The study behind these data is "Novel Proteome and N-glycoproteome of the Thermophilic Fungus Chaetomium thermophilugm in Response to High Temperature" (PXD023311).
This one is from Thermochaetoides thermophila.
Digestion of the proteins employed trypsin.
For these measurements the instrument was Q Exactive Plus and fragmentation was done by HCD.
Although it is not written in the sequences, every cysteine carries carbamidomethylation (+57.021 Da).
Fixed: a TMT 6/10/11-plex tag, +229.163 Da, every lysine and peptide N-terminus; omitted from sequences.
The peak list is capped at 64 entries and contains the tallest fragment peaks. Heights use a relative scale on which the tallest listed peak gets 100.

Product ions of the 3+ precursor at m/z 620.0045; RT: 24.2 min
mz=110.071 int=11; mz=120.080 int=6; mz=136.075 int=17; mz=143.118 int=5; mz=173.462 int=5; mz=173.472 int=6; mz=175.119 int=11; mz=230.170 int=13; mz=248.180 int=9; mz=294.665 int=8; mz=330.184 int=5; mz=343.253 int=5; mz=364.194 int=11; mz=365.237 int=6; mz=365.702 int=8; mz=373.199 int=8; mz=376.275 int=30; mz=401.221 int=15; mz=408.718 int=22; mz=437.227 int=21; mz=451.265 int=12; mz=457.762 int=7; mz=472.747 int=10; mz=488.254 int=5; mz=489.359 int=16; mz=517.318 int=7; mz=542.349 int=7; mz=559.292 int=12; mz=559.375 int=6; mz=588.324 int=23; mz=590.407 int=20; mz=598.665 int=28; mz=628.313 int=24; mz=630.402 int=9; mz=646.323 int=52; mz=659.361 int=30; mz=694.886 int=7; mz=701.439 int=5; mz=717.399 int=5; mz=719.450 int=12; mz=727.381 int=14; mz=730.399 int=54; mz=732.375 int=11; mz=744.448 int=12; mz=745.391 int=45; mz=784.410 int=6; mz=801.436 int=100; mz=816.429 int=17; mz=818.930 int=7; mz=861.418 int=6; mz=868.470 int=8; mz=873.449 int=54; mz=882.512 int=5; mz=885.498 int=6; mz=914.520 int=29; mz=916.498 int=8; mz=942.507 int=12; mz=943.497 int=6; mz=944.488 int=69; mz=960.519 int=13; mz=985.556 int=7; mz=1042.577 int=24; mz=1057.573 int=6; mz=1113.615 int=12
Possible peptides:
- Q[Deamidated]EASVAGAIAAAHYIR 90%
Modifications: deamidation on Q1; Elemental formula: C79[13C]4H133N22[15N]O25; Precursor error: -1.7 ppm; Matched intensity: 67%; Bond coverage: 13 of 15; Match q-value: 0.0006; Species: Chaetomium thermophilum; Order taken from the database: Q1-E2, Y14-I15
Ion assignments: 110.071: Imm-H | 136.075: Imm-Y | 175.119: y1 | 230.170: intact tag | 294.665: y4^2 | 330.184: y5^2 | 365.702: y6^2 | 401.221: y7^2 | 451.265: y3 | 457.762: y8^2 | 488.254: b2 | 559.292: b3 | 588.324: y4 | 628.313: b4-H2O | 646.323: b4 | 659.361: y5 | 717.399: a5 | 727.381: b5-H2O | 730.399: y6 | 745.391: b5 | 784.410: y7-NH3 | 801.436: y7 | 816.429: b6 | 873.449: b7 | 914.520: y8 | 916.498: a8 | 944.488: b8 | 985.556: y9 | 1042.577: y10 | 1057.573: b9 | 1113.615: y11